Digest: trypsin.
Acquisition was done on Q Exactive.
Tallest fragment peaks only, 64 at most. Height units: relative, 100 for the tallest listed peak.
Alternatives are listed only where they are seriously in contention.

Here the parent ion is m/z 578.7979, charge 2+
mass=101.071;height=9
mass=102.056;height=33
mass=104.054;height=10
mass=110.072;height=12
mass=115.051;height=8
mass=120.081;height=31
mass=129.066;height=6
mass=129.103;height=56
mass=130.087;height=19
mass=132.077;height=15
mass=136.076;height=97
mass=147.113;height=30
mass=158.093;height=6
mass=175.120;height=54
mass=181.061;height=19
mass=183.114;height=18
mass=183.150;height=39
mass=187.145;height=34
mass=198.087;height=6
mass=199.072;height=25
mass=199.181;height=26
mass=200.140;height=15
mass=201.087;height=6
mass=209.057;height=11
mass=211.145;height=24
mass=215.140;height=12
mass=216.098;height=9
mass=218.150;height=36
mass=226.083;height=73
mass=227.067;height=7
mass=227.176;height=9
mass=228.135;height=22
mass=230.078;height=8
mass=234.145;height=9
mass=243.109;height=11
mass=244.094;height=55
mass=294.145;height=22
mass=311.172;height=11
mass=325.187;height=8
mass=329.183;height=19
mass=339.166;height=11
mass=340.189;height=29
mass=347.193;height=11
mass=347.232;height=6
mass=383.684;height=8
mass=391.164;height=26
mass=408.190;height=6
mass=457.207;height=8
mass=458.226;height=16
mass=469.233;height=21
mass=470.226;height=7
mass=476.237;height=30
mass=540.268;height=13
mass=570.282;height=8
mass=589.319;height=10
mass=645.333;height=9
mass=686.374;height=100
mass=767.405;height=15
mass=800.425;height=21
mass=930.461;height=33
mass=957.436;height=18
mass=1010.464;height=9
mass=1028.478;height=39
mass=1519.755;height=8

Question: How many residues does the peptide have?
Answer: Its length is 10 residues.

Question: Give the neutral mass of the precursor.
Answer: The m/z less the proton mass (1.00728), all multiplied by 2, is 1155.581 Da.

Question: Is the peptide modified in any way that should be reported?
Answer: No modification to report.

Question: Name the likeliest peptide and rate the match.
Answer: ENLNPIEEAK
Conf.: 99%

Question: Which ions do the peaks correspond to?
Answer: 147.113 (y(1)+); 218.150 (y(2)+); 347.193 (y(3)+); 476.237 (y(4)+); 589.319 (y(5)+); 686.374 (y(6)+); 800.425 (y(7)+); 244.094 (b(2)+); 129.103 (y(1)-H2O+); 130.087 (y(1)-NH3+); 200.140 (y(2)-H2O+); 458.226 (y(4)-H2O+); 226.083 (b(2)-H2O+); 227.067 (b(2)-NH3+); 339.166 (b(3)-H2O+); 102.056 (a(1)+); 216.098 (a(2)+); 329.183 (a(3)+); 570.282 (precursor-NH3++); 325.187 (int(LNP)); 340.189 (int(PIE)); 469.233 (int(PIEE)); 540.268 (int(PIEEA))

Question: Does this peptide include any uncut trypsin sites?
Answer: The peptide contains none.

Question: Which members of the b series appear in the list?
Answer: b2.

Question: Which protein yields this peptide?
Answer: ParB-like partition protein (HMPREF9195_00251, A0AA87NSZ4, Treponema medium), residues 162 to 171.